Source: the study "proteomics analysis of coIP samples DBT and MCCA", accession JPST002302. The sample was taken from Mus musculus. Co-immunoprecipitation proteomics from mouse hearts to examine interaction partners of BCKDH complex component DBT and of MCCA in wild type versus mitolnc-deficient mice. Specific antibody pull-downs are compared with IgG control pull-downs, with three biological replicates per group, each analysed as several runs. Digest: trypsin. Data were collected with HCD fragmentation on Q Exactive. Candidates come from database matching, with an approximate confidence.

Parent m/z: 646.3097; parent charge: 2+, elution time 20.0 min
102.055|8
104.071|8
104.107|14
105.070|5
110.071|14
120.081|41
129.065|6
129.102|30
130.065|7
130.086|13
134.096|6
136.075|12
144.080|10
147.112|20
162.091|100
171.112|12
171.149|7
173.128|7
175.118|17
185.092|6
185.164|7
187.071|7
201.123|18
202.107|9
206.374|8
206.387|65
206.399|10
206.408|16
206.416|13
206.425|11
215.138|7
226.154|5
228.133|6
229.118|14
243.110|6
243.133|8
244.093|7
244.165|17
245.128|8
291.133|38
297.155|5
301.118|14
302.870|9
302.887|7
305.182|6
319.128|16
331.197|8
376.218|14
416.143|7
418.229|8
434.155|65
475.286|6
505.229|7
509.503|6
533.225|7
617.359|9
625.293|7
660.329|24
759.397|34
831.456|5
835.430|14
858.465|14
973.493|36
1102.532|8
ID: (ac)-FEDVVNQSSPK
Assignment confidence: likely
Neutral mass: 1290.605 Da
What each peak is:
102.055 → imm(E)
120.081 → imm(F)
129.102 → y1-18
130.086 → y1-17
147.112 → y1
162.091 → a1
185.092 → internal SP
226.154 → y2-18
243.110 → internal NQ
244.165 → y2
291.133 → a2
301.118 → b2-18
319.128 → b2
331.197 → y3
416.143 → b3-18
418.229 → y4
434.155 → b3
505.229 → a4
533.225 → b4
660.329 → y6
759.397 → y7
858.465 → y8
973.493 → y9
1102.532 → y10